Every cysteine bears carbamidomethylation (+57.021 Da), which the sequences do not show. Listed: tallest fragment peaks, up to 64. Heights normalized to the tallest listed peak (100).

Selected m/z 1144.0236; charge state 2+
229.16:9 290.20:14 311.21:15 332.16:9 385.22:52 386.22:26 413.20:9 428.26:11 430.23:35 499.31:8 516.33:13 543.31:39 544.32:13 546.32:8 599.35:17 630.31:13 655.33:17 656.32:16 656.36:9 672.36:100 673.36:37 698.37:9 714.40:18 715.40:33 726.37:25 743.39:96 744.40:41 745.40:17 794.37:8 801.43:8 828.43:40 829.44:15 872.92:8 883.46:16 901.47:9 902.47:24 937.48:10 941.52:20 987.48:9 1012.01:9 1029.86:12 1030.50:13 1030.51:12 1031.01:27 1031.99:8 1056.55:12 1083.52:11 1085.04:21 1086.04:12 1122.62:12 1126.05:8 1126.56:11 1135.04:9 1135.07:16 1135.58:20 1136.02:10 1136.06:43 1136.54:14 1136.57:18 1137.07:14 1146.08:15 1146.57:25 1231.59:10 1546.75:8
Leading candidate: NISDLEAGTDTNDIDNTIHQT (confidence 0.98)
Mods: none; Calculated monoisotopic mass: 2286.0248 Da; Mass error: +3.4 ppm; Bonds covered: 11 of 20; Protein match: Probable ATP-dependent permease (ADP1, P25371); Protein positions: 657-677; Protein's organism: Saccharomyces cerevisiae; Cleavage: one end was not made by the enzyme; Stretches of unproven order: N1-I2, S3-D4, G8-T9, D10-N12, D15-N16, T17-I18, H19-T21
Identified fragments: 385.22 y3, 599.35 y5, 828.43 y7, 941.52 y8, 1056.55 y9, 872.92 y16^2+, 1030.50 y19^2+, 430.23 b4, 543.31 b5, 672.36 b6, 743.39 b7, 901.47 b9, 1231.59 b12, 413.20 b4-17, 655.33 b6-17, 726.37 b7-17, 883.46 b9-18, 715.40 a7, 1546.75 a15, 1135.07 parent-18^2+, 544.32 b5 isotope, 673.36 b6 isotope, 744.40 b7 isotope, 829.44 y7 isotope

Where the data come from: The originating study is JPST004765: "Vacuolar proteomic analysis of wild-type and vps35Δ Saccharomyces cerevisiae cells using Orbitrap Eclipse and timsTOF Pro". Organism(s): Saccharomyces cerevisiae. The sample: strain: BY4741; material: isolated vacuoles; genotype: wild type; time: stationary phase. Digestion enzyme: trypsin. Low-resolution MS/MS; allow 0.5 m/z on fragment masses.